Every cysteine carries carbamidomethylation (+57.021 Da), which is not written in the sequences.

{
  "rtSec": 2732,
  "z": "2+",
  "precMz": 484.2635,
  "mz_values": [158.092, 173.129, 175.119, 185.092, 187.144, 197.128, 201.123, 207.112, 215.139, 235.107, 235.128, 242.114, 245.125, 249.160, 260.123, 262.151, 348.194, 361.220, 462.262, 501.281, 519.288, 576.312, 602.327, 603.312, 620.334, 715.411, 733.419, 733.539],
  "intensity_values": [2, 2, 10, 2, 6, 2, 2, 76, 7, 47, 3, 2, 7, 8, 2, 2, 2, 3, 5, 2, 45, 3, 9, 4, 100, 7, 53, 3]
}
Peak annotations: no ion series assigned
Call: not identified
Measured neutral mass: 966.512 Da

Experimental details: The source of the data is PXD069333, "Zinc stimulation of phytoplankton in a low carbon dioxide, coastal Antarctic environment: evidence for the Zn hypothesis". Recorded for this sample: organism: marine phytoplankton community (marine metagenome); material: seawater particulate biomass on GFF filter; setting: coastal Antarctic surface ocean, shipboard incubation. The enzyme used for digestion was trypsin. Mass spectrometer: Orbitrap Fusion.